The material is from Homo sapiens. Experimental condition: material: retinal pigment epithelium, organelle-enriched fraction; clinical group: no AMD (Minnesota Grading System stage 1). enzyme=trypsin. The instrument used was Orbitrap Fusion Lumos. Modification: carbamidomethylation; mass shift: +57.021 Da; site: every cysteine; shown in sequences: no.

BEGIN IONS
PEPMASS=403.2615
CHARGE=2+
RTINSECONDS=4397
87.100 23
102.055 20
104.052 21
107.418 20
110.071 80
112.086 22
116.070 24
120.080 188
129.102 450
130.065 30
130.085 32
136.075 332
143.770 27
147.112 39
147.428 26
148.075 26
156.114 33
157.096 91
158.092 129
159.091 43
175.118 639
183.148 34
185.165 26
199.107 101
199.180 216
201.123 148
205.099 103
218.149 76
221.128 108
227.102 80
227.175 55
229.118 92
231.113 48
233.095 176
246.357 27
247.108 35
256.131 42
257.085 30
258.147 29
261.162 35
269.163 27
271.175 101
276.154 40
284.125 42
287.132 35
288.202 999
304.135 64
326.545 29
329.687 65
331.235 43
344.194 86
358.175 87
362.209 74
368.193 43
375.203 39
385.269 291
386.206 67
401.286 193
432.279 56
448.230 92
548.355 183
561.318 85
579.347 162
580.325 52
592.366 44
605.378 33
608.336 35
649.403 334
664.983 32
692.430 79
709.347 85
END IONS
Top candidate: ILFTLAK - strong
Error: -3.1 ppm
Matched intensity: 21%
Cleavages seen: 6 of 6
Identified fragments:
129.102,y1-H2O
199.180,a2
120.080,Imm-F
579.347,y5
201.123,y2-NH3
692.430,y6
218.149,y2
432.279,y4
227.175,b2
331.235,y3
147.112,y1
130.085,y1-NH3